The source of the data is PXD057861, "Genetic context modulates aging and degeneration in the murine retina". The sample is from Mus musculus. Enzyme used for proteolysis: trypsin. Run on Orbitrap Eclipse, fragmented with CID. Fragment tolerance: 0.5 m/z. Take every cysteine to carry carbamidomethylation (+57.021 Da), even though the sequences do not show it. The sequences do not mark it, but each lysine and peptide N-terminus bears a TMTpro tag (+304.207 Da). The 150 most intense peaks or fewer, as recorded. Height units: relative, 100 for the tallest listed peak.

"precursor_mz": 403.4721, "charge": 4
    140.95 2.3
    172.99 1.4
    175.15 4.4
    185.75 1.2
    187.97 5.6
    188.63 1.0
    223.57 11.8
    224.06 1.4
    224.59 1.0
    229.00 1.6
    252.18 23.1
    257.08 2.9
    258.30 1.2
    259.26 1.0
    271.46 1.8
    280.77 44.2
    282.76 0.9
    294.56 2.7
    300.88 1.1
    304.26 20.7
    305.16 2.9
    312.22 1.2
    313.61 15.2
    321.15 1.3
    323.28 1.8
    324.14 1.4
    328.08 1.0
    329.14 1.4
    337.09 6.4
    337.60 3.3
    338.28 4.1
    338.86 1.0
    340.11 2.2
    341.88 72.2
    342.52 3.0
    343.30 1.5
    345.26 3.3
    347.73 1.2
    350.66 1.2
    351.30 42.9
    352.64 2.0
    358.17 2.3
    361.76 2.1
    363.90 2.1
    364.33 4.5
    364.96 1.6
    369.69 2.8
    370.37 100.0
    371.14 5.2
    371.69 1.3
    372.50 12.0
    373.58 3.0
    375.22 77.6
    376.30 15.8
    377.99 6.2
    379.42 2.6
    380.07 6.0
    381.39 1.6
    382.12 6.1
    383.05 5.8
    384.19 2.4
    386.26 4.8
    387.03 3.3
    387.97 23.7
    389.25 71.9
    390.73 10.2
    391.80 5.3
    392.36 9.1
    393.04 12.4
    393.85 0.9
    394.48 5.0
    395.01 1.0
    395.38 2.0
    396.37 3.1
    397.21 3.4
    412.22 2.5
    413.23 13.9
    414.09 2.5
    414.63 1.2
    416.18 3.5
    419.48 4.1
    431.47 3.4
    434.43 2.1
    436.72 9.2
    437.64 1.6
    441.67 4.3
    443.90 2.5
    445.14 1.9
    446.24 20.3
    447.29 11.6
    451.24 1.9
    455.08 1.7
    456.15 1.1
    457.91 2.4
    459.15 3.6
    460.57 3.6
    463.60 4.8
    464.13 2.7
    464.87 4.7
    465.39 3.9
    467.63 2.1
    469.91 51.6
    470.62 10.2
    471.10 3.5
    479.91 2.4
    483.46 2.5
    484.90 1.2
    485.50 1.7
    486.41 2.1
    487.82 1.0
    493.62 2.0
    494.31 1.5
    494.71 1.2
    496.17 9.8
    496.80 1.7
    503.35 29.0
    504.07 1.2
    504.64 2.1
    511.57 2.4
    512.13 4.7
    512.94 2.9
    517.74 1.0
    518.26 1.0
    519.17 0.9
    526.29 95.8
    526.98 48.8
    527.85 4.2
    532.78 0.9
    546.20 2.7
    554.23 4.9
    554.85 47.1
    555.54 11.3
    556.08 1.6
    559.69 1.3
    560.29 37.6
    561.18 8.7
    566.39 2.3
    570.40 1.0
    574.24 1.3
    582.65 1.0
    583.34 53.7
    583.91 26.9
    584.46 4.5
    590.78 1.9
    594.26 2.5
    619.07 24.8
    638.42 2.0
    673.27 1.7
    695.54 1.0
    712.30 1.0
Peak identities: b8^3+ 370.37; b7^2+ 526.29; y3 375.22; b9^3+ 389.25; b9^2+ 583.34; b6^2+ 469.91; b8^2+ 554.85; y6^2+ 280.77; b7^3+ 351.30; y6 560.29; y5 503.35; b10^2+ 619.07; y5^2+ 252.18; y2 304.26; y4 446.24; y3 isotope 376.30; b10^3+ 413.23; b4^2+ 393.04; b11^3+ 436.72; y6 isotope 561.18; y1 175.15
Shortlist:
1) GRHEPGLGGAAER - 0.99
Modified residues: only the fixed ones
Monoisotopic mass: 1609.8609 Da
Explained intensity: 59%
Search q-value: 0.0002
Source protein: Telomeric repeat-binding factor 2 (Terf2, O35144)
Organism: Mus musculus
Stretches of unproven order: G1-E4, P5-G6